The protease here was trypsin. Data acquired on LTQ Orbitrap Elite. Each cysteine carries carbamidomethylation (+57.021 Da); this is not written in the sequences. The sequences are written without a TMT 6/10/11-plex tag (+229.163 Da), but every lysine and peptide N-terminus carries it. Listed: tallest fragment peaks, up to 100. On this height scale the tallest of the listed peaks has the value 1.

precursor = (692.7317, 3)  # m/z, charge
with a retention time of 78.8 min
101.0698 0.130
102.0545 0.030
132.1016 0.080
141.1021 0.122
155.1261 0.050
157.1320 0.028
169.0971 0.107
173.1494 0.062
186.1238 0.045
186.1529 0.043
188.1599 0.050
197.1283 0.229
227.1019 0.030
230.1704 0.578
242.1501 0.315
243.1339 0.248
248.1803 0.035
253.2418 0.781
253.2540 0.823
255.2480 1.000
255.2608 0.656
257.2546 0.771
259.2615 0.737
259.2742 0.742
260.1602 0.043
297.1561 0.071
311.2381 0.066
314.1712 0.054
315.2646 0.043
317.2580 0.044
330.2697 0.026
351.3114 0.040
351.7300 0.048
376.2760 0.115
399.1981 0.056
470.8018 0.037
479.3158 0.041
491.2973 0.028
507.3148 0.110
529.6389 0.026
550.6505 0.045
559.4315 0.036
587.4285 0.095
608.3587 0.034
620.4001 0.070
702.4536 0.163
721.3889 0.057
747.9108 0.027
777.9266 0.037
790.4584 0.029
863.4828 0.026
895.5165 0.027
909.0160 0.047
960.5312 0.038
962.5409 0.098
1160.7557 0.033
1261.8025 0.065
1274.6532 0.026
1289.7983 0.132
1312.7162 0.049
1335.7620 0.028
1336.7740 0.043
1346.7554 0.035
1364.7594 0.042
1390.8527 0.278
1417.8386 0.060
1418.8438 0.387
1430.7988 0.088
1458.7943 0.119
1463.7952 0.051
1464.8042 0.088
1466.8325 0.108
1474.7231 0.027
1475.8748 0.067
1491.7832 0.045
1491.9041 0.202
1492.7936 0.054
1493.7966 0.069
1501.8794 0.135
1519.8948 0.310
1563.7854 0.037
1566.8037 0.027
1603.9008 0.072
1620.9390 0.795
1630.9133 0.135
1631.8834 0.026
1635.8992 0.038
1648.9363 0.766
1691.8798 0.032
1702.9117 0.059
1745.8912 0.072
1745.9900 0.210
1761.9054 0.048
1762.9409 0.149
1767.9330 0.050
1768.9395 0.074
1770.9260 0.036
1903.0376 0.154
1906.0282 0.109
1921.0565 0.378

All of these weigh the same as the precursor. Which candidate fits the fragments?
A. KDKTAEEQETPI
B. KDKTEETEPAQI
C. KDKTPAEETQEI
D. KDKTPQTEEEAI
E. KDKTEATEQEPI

KDKTEETEPAQI, labeled B.

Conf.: confident, 99%
Annotated peaks:
ion	m/z
y1	132.1016
y2	260.1602
b1	587.4285
b2	702.4536
b2^2	351.7300
b4	1160.7557
b5	1289.7983
b6	1418.8438
b7	1519.8948
b8	1648.9363
b9	1745.9900
b10^2	909.0160
y2-H2O	242.1501
y2-NH3	243.1339
y3-NH3	314.1712
b7-H2O	1501.8794
b8-H2O	1630.9133
a1	559.4315
a5	1261.8025
a6	1390.8527
a7	1491.9041
a8	1620.9390
Q immonium	101.0698
E immonium	102.0545
whole tag	230.1704